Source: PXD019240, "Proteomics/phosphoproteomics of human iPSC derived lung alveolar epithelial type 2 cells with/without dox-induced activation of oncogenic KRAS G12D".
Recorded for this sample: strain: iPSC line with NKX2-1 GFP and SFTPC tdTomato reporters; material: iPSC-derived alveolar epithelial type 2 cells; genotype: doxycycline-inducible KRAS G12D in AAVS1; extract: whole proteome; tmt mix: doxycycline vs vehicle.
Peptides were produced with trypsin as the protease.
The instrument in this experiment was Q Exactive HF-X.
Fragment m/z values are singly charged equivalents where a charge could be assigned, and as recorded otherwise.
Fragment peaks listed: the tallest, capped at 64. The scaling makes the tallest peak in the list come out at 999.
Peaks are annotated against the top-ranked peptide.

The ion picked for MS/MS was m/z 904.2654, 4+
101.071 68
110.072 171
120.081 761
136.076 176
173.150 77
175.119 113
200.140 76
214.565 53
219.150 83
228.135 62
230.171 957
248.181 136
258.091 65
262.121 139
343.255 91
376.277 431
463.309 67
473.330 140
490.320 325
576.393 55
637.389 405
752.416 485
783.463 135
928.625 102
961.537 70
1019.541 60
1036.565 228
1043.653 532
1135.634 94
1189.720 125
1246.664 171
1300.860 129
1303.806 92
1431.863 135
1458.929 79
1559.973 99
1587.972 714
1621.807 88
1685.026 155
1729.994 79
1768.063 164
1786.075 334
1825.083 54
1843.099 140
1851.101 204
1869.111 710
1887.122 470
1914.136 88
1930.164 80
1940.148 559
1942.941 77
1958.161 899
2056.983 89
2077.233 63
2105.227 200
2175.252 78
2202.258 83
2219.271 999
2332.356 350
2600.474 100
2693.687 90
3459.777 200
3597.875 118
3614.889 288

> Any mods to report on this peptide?
Yes, it is modified: a TMT 6/10/11-plex tag on the N-terminus, a TMT 6/10/11-plex tag on K1, a TMT 6/10/11-plex tag on K3, deamidation on N21 and a TMT 6/10/11-plex tag on K24.

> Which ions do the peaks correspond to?
y1 +K[TMT6plex] at 376.277 | y2 +N at 490.320 | y3 +F at 637.389 | y4 +N[Deamidated] at 752.416 | y7 +GNL at 1036.565 | y8 +V at 1135.634 | b5 at 1300.860 | b7 +GT at 1458.929 | b8 +E at 1587.972 | b9 +P at 1685.026 | b10 +T at 1786.075 | b11 +T at 1887.122 | b12 +A at 1958.161 | b13 +F at 2105.227 | b14 +N at 2219.271 | b15 +L at 2332.356 | y7-NH3 at 1019.541 | b10-H2O at 1768.063 | b11-H2O at 1869.111 | b12-H2O at 1940.148 | b14-NH3 at 2202.258 | a8 at 1559.973 | a12 at 1930.164 | a13 at 2077.233 | int(NL-CO) at 200.140 | int(NL) at 228.135 | int(FN) at 262.121 | immonium Q at 101.071 | immonium F at 120.081 | whole tag at 230.171

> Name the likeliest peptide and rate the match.
[TMT6plex]-K[TMT6plex]QK[TMT6plex]VEGTEPTTAFNLFVGNLN[Deamidated]FNK[TMT6plex]
Probability: 99%

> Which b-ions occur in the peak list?
b5, b7, b8, b9, b10, b11, b12, b13, b14 and b15.

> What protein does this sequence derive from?
Nucleolin (NCL, P19338), residues 295 to 318.

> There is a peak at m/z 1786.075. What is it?
It is b10 at m/z 1786.075: the first 10 residues (KQKVEGTEPT), charge 1+.